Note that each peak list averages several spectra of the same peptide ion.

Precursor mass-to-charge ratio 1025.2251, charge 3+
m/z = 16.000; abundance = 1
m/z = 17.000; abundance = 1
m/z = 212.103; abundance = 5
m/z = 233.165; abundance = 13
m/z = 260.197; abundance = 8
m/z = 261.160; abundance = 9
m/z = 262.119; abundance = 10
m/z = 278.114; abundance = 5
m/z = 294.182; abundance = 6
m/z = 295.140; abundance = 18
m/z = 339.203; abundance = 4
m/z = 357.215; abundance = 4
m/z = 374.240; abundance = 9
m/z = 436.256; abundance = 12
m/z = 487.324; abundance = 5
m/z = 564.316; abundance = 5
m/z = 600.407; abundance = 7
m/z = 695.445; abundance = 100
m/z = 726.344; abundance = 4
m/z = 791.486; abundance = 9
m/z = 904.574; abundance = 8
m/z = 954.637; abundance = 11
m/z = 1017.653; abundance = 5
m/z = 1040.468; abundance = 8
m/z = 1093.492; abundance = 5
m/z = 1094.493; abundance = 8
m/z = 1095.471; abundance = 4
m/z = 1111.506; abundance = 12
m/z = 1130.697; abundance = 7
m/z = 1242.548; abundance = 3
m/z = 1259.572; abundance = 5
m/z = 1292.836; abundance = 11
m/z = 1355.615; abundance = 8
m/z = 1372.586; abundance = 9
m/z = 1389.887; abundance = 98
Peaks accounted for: 260.20 = y2 +LK, 374.24 = y3 +N, 487.32 = y4 +L, 600.41 = y5 +L, 954.64 = y9, 1292.84 = y12 +PLQ, 1389.89 = y13 +P, 695.45 = y13^2+, 261.16 = b2 +IF, 726.34 = b7, 1040.47 = b10 +ENA, 1111.51 = b11 +A, 357.22 = y3-NH3, 1093.49 = b11-H2O, 233.17 = a2, 339.20 = PLQ internal, 436.26 = PPLQ internal, 564.32 = PPLQGA internal
Shortlist:
  IFSGSYAENAAFN[Deamidated]PTLPPLQGALILLNLK (prob. 85%)
Explained intensity: 74%
Protein: Cytidine deaminase (cdd, P0ABF6)
Residues: 222-250
Organism: Escherichia coli
Residues whose order the peaks leave open: I1-F2, S3-A7, E8-A10, F12-L16, P18-Q20, G21-I24, L28-K29

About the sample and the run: The specimen is from Escherichia coli. Frag. method: HCD.